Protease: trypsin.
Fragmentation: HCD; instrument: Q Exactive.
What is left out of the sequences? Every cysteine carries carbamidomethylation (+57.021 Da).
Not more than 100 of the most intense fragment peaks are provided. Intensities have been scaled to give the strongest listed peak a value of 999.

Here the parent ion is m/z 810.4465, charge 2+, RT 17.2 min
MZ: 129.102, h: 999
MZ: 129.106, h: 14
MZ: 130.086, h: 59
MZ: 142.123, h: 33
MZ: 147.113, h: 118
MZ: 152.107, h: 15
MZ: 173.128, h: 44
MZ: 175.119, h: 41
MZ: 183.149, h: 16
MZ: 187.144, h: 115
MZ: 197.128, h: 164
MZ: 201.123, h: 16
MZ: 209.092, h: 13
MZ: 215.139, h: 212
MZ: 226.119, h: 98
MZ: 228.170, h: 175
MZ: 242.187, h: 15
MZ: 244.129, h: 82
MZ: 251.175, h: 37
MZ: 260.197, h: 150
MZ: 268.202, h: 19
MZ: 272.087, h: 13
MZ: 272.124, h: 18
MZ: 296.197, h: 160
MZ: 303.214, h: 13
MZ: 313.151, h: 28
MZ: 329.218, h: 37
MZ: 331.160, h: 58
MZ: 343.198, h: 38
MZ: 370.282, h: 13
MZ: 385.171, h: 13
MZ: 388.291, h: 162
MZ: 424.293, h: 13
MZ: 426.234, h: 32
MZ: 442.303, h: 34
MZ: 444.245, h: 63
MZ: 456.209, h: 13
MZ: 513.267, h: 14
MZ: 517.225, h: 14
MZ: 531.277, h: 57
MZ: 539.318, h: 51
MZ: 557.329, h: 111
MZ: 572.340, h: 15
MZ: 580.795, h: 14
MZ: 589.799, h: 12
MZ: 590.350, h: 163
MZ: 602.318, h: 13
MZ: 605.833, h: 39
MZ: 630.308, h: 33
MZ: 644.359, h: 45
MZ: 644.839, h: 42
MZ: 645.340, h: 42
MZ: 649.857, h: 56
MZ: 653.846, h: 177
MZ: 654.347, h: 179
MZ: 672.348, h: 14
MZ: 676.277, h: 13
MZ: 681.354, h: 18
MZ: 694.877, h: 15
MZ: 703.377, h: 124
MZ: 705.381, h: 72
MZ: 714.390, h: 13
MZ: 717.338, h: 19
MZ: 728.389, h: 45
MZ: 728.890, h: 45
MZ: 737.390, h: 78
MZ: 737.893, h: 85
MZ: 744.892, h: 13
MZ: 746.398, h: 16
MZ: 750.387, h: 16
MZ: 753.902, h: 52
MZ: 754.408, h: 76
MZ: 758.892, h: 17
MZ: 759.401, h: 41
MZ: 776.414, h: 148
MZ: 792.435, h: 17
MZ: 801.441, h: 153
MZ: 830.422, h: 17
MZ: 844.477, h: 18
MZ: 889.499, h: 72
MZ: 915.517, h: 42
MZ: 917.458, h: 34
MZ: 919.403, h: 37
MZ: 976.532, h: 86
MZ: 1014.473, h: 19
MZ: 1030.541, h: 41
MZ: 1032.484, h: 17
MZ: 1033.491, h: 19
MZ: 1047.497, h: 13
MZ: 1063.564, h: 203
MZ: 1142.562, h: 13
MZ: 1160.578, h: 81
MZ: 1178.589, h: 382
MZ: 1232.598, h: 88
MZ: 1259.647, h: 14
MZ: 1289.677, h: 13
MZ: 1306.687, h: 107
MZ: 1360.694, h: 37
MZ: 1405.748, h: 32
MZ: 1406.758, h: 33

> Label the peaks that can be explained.
147.113 y1
260.197 y2
388.291 y3
590.350 y5
705.381 y6
776.414 y7
889.499 y8
976.532 y9
1063.564 y10
1178.589 y11
589.799 y11(2+)
1306.687 y12
653.846 y12(2+)
1405.748 y13
703.377 y13(2+)
753.902 y14(2+)
215.139 b2
442.303 b4
557.329 b5
644.359 b6
844.477 b8
915.517 b9
1030.541 b10
1232.598 b12
1360.694 b13
737.390 b14(2+)
129.102 y1-H2O
130.086 y1-NH3
242.187 y2-H2O
370.282 y3-H2O
572.340 y5-H2O
1160.578 y11-H2O
580.795 y11-H2O(2+)
644.839 y12-H2O(2+)
744.892 y14-H2O(2+)
197.128 b2-H2O
296.197 b3-H2O
424.293 b4-H2O
539.318 b5-H2O
728.389 b14-H2O(2+)
187.144 a2
801.441 prec-H2O(2+)
173.128 internal TV-CO
201.123 internal TV
228.170 internal VK
244.129 internal KD
313.151 internal KDS-H2O
329.218 internal TVK
331.160 internal KDS
343.198 internal VKD
444.245 internal TVKD
645.340 y12-H2O(2+) 13C
654.347 y12(2+) 13C
728.890 b14-H2O(2+) 13C
737.893 b14(2+) 13C
754.408 y14(2+) 13C
1406.758 y13 13C

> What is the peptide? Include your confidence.
1) LTVKDSSLADSDKLK (near certain, 99%)

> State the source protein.
PTS system permease for N-acetylglucosamine and glucose (nagE, B6ERZ1), residues 435 to 449.

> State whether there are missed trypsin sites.
Yes, 2: after K4 and K13.

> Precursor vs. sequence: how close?
m/z calculated: 810.4462. Resulting error: +0.4 ppm.

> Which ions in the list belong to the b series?
b2, b4, b5, b6, b8, b9, b10, b12, b13 and b14.